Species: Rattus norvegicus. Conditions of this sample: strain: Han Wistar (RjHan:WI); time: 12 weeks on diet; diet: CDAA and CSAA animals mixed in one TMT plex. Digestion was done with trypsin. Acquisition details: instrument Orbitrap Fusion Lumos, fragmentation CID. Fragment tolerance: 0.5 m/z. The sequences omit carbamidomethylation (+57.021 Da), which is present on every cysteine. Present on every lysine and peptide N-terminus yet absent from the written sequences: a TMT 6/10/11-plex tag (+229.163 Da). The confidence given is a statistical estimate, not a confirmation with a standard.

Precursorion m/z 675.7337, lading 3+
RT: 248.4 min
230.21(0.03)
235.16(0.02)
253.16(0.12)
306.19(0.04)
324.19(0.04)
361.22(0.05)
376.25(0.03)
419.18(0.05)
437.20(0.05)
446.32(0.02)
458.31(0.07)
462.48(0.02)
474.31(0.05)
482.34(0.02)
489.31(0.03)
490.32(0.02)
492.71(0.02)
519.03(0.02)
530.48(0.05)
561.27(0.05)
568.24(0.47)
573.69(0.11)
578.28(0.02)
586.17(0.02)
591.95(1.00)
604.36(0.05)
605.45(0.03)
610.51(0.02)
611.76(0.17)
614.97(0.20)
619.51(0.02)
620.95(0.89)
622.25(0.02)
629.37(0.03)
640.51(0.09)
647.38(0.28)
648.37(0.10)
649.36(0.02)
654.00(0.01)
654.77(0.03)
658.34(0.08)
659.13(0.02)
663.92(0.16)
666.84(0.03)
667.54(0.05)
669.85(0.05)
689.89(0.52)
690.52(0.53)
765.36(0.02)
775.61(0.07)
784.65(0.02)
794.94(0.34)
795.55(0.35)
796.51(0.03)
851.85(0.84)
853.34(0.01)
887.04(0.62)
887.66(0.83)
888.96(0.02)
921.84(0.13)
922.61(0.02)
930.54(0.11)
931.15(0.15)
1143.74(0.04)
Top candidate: IDLRPVLGEGVPILASF, 99%
Molecular formula: C92[13C]4H158N21[15N]O25; Calculated mass: 2024.1873 Da; Error: -4.0 ppm; Share of listed intensity explained: 39%; Bond coverage: 9 of 16; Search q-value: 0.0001; From protein: Cullin-associated NEDD8-dissociated protein 1 (Cand1, P97536); Species: Rattus norvegicus; Precursor neutral mass: 2024.179 Da
Interpreted peaks:
- y2-H2O, 235.16
- y2, 253.16
- y3-H2O, 306.19
- y3, 324.19
- y4-H2O, 419.18
- y4, 437.20
- b2, 458.31
- b7(2+), 519.03
- b9(2+), 611.76
- y6-H2O, 629.37
- b10(2+), 640.51
- y6, 647.38
- y6 isotope, 648.37
- b11(2+), 689.89
- b13(2+), 794.94
- b14(2+), 851.85
- b15(2+), 887.04
- b16-H2O(2+), 921.84
- b16(2+), 930.54